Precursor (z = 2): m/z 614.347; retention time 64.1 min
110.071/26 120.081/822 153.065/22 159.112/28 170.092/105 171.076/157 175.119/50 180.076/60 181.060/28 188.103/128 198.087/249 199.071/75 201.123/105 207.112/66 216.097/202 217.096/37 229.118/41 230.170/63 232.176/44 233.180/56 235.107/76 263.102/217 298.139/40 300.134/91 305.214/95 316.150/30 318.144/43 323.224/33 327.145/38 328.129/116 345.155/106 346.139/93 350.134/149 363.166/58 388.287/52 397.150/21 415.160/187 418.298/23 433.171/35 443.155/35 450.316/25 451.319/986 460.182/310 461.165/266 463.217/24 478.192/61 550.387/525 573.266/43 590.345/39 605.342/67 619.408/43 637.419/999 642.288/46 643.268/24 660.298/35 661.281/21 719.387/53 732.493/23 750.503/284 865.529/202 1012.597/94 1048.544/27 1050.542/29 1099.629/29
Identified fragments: 120.081 [immonium F]; 188.103 [a_2]; 198.087 [b_2-H2O]; 199.071 [b_2-NH3]; 201.123 [LS internal]; 207.112 [SF-CO internal]; 216.097 [b_2]; 217.096 [SF-H2O internal]; 229.118 [DL internal]; 235.107 [SF internal]; 263.102 [FD internal]; 298.139 [DLS-H2O internal]; 305.214 [cleaved tag]; 316.150 [DLS internal]; 345.155 [b_3-H2O]; 346.139 [b_3-NH3]; 350.134 [SFD internal]; 363.166 [b_3]; 451.319 [y_1]; 460.182 [b_4-H2O]; 461.165 [b_4-NH3]; 463.217 [SFDL internal]; 478.192 [b_4]; 550.387 [y_2]; 573.266 [b_5-H2O]; 605.342 [precursor-H2O^2+]; 619.408 [y_3-H2O]; 637.419 [y_3]; 660.298 [b_6-H2O]; 661.281 [b_6-NH3]; 732.493 [y_4-H2O]; 750.503 [y_4]; 865.529 [y_5]; 1012.597 [y_6]; 1099.629 [y_7]
Ranked matches: {"QSFDLSVK(tmtpro)": 0.99}
Modified residues: a TMTpro tag on K8; Theoretical neutral mass: 1226.6831 Da; Intensity explained: 81%; Bond coverage: 7 of 7; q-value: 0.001; Protein's organism: Homo sapiens; Precursor neutral mass: 1226.679 Da; Order taken from the database: none

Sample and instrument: Material from Homo sapiens was analysed. Cleavage enzyme: trypsin. The measurements used Orbitrap Exploris 480 as the mass spectrometer and HCD for fragmentation.